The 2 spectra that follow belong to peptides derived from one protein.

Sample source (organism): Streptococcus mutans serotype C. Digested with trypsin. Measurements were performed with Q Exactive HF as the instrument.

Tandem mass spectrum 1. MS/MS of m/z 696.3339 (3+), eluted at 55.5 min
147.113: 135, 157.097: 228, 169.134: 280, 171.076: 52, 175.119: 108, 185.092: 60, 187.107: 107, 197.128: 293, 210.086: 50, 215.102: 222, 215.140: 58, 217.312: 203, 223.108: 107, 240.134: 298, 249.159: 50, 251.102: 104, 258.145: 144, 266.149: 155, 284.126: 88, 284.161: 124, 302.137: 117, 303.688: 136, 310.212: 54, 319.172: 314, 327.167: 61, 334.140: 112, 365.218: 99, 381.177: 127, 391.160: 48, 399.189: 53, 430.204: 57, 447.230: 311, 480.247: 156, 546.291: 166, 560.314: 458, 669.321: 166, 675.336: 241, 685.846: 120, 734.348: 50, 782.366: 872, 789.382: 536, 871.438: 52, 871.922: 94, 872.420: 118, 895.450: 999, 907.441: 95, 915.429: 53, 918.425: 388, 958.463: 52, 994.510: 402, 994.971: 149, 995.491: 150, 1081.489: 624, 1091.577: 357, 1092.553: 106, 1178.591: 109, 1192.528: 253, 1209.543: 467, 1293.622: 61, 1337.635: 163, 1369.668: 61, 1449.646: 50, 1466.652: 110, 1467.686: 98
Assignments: 175.119 [y1 +R], 319.172 [y3 +GS], 447.230 [y4 +Q], 560.314 [y5 +L], 675.336 [y6 +D], 789.382 [y7 +N], 918.425 [y8 +E], 1081.489 [y9 +Y], 1209.543 [y10 +Q], 1337.635 [y11 +K], 669.321 [y11(2+)], 871.922 [y14(2+) +YLE], 915.429 [y15(2+) +S], 157.097 [b2 +VG], 258.145 [b3 +T], 430.204 [y4-17], 1192.528 [y10-17], 1449.646 [y12-17], 240.134 [b3-18], 327.167 [b4-18], 223.108 [SY-28 internal], 251.102 [SY internal], 872.420 [y14(2+) M+1]
Putative peptide: VGTSYLEKQYENDLQGSR [fairly high, 90%]
Probable second peptide in the scan: VDSPVLSSQDFAK [z=2] - 147.113 [y1], 215.102 [b2], 365.218 [y3], 399.189 [b4], 480.247 [y4], 782.366 [y7], 895.450 [y8], 1293.622 [y12]

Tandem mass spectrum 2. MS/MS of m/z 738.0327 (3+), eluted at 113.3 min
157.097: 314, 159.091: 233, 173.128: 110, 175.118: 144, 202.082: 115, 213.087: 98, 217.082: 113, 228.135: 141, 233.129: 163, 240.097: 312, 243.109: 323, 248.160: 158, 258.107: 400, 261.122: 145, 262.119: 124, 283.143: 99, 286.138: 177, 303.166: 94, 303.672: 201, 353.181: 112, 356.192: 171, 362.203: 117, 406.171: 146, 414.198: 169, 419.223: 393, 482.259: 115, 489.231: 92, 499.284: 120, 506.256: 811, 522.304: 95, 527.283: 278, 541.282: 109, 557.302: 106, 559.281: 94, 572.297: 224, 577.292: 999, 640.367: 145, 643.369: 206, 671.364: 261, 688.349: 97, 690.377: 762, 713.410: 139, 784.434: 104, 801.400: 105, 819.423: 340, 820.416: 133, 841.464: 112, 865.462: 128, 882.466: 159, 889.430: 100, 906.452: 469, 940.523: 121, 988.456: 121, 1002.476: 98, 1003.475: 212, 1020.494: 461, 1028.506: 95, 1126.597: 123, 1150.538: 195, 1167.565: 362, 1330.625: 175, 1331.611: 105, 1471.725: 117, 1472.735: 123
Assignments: 248.160 [y2 +TK], 362.203 [y3 +N], 419.223 [y4 +G], 506.256 [y5 +S], 577.292 [y6 +A], 690.377 [y7 +L], 819.423 [y8 +E], 906.452 [y9 +S], 1020.494 [y10 +N], 1167.565 [y11 +F], 1330.625 [y12 +Y], 1028.506 [y18(2+)], 157.097 [b2 +GV], 286.138 [b3 +E], 414.198 [b4 +Q], 527.283 [b5 +I], 640.367 [b6 +L], 882.466 [b8 +NQ], 489.231 [y5-17], 559.281 [y6-18], 889.430 [y9-17], 1002.476 [y10-18], 1003.475 [y10-17], 1150.538 [y11-17], 499.284 [a5], 202.082 [NS internal], 217.082 [SE internal], 228.135 [LN internal], 240.097 [EQ-18 internal], 243.109 [NQ internal], 258.107 [EQ internal], 262.119 [FN internal], 356.192 [LNQ internal], 406.171 [NQY internal]
Putative peptide: GVEQILNQYFNSELASGNTK [high, 99%]
Probable second peptide in the scan: RLGMNVLGYDPYVSIETAWNISSHVK [z=4] - 557.302 [y5], 572.297 [b5], 671.364 [b6], 784.434 [y7], 841.464 [b8]

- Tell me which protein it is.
  Penicillin-binding protein PBP2B (pbp2b, A0AAX1JZC5).

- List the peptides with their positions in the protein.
  VGTSYLEKQYENDLQGSR (273-290), GVEQILNQYFNSELASGNTK (329-348).

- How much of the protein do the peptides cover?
  38 of its 692 residues (5%).